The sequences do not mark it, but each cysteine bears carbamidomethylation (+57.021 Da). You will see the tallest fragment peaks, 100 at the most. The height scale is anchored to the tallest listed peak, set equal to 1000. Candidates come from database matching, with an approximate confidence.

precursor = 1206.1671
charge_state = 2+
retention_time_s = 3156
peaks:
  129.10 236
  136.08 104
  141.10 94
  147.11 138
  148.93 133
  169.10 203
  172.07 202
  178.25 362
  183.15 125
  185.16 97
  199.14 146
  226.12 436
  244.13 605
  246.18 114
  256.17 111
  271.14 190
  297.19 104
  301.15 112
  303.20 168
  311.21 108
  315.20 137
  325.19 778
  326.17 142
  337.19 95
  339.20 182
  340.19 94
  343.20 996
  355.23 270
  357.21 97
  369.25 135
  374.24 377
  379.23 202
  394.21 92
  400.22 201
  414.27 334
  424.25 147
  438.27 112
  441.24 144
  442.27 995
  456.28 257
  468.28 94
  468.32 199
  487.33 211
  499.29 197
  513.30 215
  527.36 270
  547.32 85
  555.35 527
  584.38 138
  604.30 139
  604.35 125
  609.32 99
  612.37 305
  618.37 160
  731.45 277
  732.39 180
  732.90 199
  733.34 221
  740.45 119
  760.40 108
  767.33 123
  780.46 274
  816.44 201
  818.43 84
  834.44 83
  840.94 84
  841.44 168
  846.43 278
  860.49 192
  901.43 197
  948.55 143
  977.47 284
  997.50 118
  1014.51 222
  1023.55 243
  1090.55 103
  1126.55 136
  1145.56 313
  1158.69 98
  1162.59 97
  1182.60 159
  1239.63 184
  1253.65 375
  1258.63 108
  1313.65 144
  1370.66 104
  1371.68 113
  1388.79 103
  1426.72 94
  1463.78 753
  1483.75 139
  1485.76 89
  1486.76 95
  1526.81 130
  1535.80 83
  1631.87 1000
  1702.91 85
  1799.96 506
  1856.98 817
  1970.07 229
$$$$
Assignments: 1631.87: y15; 343.20: b3; 442.27: b4; 1856.98: y18; 325.19: b3-H2O; 1463.78: y13; 244.13: b2; 555.35: b5; 1799.96: y17; 226.12: b2-H2O; 374.24: y4; 1253.65: y11; 414.27: a4; 612.37: b6; 731.45: y7; 780.46: b8; 527.36: a5; 1023.55: y9; 129.10: y1-H2O; 1970.07: y19; 733.34: PITEYE internal; 487.33: y5; 169.10: PA internal; 379.23: PAPI internal; 816.44: y15++; 732.90: y13++ isotope; 860.49: y8; 339.20: IGPA internal; 732.39: y13++; 841.44: b16++ isotope; 303.20: y3; 618.37: y6; 424.25: b4-H2O; 199.14: VV internal; 441.24: PITE internal; 948.55: b10; 326.17: b3-NH3; 604.30: PITEY internal; 584.38: a6; 147.11: y1; 315.20: a3; 369.25: VVIG internal; 246.18: y2; 136.08: imm(Y); 1388.79: b14; 609.32: PAPITE internal; 1158.69: b12; 357.21: y4-NH3; 337.19: PAPA internal; 141.10: PA-CO internal; 1702.91: y16; 547.32: PAPAPI internal; 840.94: b16++
Suggested sequence: DKVVIGPAPAPITEYELMIAGVK, 99%
Formula: C111H183N25O32S; Calculated mass: 2410.3182 Da; Mass error: +0.6 ppm; Explained intensity: 68%; Backbone bonds with an ion: 18 of 22; Neutral mass: 2410.320 Da

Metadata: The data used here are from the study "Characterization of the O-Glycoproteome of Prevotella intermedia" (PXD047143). Source species: Prevotella intermedia ATCC 25611 = DSM 20706. Digested with trypsin. MS used: Orbitrap Fusion Lumos.